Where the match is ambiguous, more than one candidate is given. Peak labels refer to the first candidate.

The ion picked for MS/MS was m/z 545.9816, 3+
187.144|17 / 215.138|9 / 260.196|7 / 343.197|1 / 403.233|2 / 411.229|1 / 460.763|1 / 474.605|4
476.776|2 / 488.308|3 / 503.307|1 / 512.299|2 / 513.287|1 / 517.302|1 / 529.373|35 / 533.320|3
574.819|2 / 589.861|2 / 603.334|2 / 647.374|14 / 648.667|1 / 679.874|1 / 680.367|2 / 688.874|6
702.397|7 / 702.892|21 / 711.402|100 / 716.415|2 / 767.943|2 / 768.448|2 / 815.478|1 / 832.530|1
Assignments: 260.196 (y2 +LK), 488.308 (y4 +LD), 603.334 (y5 +D), 716.415 (y6 +L), 815.478 (y7 +V), 476.776 (y8²⁺ +H), 533.320 (y9²⁺ +L), 589.861 (y10²⁺ +L), 647.374 (y11²⁺ +D), 711.402 (y12²⁺ +Q), 474.605 (y12³⁺), 767.943 (y13²⁺ +L), 512.299 (y13³⁺), 215.138 (b2 +TL), 343.197 (b3 +Q), 411.229 (b7²⁺), 460.763 (b8²⁺ +V), 517.302 (b9²⁺ +L), 574.819 (b10²⁺ +D), 688.874 (b12²⁺ +LD), 702.397 (y12-H2O²⁺), 702.892 (y12-NH3²⁺), 679.874 (b12-H2O²⁺), 187.144 (a2), 768.448 (y13²⁺ isotope)
Candidate peptides:
1. TLQDLLHVLDLDLK (99%)
Modified residues: none
Molecular formula: C74H126N18O23
Monoisotopic mass: 1634.9243 Da
Share of listed intensity explained: 83%
Bond coverage: 11 of 13
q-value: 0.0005

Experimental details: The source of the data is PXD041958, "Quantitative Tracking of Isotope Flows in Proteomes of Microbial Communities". Sample conditions: organism: acid mine drainage microbial community; material: biofilm; time: time point 0; setting: laboratory bioreactor, 40 °C, aerobic. The proteins were cleaved with trypsin. Measured on LTQ Orbitrap Velos (CID).